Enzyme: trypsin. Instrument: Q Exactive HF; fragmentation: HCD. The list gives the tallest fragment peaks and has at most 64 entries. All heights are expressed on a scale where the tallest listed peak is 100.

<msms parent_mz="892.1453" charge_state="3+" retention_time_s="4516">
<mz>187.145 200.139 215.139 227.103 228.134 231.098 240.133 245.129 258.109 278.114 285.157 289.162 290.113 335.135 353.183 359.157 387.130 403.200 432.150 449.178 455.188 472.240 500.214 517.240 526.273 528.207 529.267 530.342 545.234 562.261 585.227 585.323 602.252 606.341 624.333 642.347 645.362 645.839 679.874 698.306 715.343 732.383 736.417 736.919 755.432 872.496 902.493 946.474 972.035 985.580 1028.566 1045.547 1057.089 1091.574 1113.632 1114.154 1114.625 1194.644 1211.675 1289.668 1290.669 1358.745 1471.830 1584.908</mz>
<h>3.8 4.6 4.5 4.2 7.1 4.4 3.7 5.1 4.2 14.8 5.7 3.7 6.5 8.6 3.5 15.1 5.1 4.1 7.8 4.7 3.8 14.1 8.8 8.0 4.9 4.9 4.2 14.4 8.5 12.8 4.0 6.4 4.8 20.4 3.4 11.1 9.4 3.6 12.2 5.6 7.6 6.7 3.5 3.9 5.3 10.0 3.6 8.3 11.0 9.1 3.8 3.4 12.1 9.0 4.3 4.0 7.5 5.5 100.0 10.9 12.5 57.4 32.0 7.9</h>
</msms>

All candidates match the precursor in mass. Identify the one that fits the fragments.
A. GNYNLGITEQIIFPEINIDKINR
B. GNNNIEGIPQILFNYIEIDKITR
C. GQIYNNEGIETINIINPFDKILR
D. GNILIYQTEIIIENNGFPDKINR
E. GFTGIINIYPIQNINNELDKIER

Answer: A
Matched b and y ions by option: 19 for A, 0 for B, 0 for C, 4 for D and 1 for E.

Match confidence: firm
Peak identities:
187.145 IT-CO internal
200.139 NL-CO internal
215.139 IT internal
227.103 PE internal
228.134 NL internal
231.098 TE internal
245.129 FP internal
258.109 EQ internal
278.114 NY internal
285.157 NLG internal
289.162 y2
335.135 b3
359.157 TEQ internal
432.150 b4-NH3
449.178 b4
472.240 ITEQ internal
530.342 y4
545.234 b5-NH3
562.261 b5
602.252 b6-NH3
606.341 y10++
645.362 y5
679.874 y11++
715.343 b7-NH3
736.417 y12++
736.919 y12++ M+1
872.496 y7
972.035 y16++
985.580 y8
1057.089 y18++
1113.632 y19++
1114.625 y9
1194.644 y10-NH3
1211.675 y10
1358.745 y11
1471.830 y12
1584.908 y13